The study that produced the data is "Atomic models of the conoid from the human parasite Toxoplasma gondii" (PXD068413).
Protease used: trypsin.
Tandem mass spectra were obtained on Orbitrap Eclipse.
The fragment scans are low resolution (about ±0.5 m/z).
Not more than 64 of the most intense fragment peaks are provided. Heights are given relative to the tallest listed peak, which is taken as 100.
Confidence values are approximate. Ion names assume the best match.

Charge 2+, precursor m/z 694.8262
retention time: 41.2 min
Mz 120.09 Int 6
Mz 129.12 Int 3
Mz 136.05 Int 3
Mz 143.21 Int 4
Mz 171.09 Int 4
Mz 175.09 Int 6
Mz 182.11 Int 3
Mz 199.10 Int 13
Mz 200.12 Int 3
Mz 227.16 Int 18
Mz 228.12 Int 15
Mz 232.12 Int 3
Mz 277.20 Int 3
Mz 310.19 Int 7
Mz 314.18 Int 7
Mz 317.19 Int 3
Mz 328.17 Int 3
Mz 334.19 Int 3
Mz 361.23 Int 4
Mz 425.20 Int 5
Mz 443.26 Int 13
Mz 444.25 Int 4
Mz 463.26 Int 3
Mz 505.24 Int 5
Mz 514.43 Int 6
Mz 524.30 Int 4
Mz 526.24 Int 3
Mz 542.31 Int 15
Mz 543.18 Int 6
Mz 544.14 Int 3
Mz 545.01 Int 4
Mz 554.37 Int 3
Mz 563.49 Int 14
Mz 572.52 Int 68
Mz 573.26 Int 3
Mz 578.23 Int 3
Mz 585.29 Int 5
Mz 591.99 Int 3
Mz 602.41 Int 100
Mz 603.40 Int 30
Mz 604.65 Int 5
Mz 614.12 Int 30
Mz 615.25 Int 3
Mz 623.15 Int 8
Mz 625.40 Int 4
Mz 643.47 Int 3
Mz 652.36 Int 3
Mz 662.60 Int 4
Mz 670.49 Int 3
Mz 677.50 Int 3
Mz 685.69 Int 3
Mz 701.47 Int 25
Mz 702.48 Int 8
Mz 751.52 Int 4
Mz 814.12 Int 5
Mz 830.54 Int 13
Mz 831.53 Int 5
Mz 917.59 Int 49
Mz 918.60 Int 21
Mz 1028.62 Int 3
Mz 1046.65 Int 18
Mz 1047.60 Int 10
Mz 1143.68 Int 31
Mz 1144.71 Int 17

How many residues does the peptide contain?
Number of residues: 13.

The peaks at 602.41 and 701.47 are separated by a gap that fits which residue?
Spacing 99.06 -> valine (V), residue mass 99.07.

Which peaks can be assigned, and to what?
| m/z | ion |
|---|---|
| 175.09 | y1 |
| 361.23 | y2 |
| 505.24 | y4 |
| 542.31 | b6-NH3 |
| 543.18 | b6-NH3 13C |
| 563.49 | y10-H2O++ |
| 572.52 | y10++ |
| 585.29 | y5-NH3 |
| 602.41 | y5 |
| 603.40 | y5 13C |
| 614.12 | y11-H2O++ |
| 623.15 | y11++ |
| 670.49 | b7-H2O |
| 701.47 | y6 |
| 702.48 | y6 13C |
| 830.54 | y7 |
| 831.53 | y7 13C |
| 917.59 | y8 |
| 918.60 | y8 13C |
| 1046.65 | y9 |
| 1047.60 | y9 13C |
| 1143.68 | y10 |
| 1144.71 | y10 13C |

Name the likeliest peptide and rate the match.
GSTPESEVPGSWR [99%]

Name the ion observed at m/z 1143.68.
You are looking at y10 at m/z 1143.68, which corresponds to the last 10 residues (PESEVPGSWR), charge 1+.

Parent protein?
Uncharacterized protein (TGME49_314080, A0A125YNQ9), residues 40 to 52.

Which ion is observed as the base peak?
m/z: 602.41 | Ion: y5 | Description: the last 5 residues (PGSWR), charge 1+

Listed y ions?
y1, y2, y4, y5, y6, y7, y8, y9, y10 and y11.